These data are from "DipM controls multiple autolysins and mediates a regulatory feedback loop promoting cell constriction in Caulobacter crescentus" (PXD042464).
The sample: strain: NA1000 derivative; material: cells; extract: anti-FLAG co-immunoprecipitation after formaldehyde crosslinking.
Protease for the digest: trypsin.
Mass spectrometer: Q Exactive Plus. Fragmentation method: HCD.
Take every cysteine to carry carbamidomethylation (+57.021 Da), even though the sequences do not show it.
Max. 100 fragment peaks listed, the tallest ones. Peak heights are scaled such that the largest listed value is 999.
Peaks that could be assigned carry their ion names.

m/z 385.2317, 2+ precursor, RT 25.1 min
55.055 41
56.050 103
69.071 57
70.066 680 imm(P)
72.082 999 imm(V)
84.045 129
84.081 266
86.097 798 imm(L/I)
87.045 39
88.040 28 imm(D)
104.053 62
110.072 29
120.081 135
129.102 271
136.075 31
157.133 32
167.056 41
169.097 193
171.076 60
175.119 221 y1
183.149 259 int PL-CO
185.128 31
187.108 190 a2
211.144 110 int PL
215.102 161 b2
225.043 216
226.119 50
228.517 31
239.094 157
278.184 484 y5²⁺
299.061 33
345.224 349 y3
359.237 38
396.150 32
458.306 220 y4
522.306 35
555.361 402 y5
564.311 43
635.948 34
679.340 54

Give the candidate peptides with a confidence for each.
- VDPLIGR: probable

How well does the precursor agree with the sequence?
The calculated m/z is 385.2320, so the error is -0.7 ppm.

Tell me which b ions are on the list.
b2.

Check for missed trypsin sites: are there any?
None.